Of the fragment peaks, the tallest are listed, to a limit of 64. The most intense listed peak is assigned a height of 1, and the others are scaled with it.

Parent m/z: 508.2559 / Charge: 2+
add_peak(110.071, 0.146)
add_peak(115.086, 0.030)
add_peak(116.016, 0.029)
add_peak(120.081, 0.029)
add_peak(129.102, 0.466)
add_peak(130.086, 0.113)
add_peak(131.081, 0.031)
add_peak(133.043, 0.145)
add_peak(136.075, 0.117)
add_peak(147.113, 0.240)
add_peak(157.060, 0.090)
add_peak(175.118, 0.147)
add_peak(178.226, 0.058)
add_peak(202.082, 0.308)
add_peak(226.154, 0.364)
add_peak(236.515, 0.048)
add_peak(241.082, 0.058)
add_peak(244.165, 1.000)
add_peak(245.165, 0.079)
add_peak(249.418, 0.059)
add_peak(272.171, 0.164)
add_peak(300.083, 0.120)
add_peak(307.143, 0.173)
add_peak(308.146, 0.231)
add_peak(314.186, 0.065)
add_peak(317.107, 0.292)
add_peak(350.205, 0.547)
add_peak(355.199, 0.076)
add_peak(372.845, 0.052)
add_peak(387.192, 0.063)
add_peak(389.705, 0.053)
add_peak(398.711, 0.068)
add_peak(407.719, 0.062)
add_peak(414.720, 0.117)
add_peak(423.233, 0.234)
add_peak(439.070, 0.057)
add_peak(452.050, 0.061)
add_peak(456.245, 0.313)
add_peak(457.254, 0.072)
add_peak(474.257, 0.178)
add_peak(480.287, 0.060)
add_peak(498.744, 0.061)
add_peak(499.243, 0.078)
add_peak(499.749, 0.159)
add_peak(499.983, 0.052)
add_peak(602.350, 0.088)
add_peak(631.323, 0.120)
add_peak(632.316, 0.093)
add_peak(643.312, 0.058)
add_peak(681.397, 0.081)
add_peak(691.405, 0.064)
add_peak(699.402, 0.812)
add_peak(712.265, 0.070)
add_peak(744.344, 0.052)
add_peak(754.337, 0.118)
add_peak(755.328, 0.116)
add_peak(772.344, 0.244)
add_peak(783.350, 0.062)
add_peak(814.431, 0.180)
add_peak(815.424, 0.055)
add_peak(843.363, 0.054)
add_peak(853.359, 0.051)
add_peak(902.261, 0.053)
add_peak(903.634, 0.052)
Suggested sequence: SNDPKTEPK (0.99)
Modifications: none
Molecular formula: C42H70N12O17
Precursor mass error: -0.9 ppm
Intensity explained: 63%
Observed mass: 1014.497 Da
Order not shown by the fragments: S1-N2, T6-E7
Explained peaks: 129.102 (y1-H2O) | 130.086 (y1-NH3) | 147.113 (y1) | 202.082 (b2) | 226.154 (y2-H2O) | 244.165 (y2) | 300.083 (b3-NH3) | 317.107 (b3) | 350.205 (y6 2+) | 355.199 (y3-H2O) | 398.711 (y7-H2O 2+) | 407.719 (y7 2+) | 456.245 (y4-H2O) | 474.257 (y4) | 499.749 (parent-NH3 2+) | 602.350 (y5) | 681.397 (y6-H2O) | 699.402 (y6) | 754.337 (b7-H2O) | 755.328 (b7-NH3) | 772.344 (b7) | 814.431 (y7)

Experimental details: The sample: run type: standard. Fragmentation by HCD. Origin: chemical peptide synthesis.